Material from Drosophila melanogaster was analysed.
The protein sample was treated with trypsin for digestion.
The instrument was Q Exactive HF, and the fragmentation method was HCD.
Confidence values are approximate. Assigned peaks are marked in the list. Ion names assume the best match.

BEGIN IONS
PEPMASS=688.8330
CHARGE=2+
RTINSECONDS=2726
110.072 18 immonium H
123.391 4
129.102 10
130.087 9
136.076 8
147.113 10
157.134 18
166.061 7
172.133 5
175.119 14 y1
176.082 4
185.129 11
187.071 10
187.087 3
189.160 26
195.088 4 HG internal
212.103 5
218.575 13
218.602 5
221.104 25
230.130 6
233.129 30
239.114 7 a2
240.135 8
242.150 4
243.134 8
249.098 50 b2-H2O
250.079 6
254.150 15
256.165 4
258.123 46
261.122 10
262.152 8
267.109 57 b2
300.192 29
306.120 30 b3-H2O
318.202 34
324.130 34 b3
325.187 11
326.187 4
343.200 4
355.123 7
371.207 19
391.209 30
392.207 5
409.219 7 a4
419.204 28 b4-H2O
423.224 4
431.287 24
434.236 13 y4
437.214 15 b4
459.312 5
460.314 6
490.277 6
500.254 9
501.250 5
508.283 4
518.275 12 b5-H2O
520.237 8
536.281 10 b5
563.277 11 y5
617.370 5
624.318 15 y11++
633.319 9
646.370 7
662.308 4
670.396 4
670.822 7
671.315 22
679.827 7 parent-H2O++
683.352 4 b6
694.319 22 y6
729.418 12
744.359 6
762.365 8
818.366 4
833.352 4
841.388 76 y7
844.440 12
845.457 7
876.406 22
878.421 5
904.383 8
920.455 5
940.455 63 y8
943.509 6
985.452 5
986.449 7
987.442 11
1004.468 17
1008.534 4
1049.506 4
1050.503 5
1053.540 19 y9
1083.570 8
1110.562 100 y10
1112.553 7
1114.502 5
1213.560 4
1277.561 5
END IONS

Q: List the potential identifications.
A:
1. EHGLVFMETSAR (99%)
Probable co-eluting peptide: ANALQNELEESR [z=2] - y2 262.15, y4 520.24, y5 633.32, y6 762.37, y7 876.41, y8 1004.47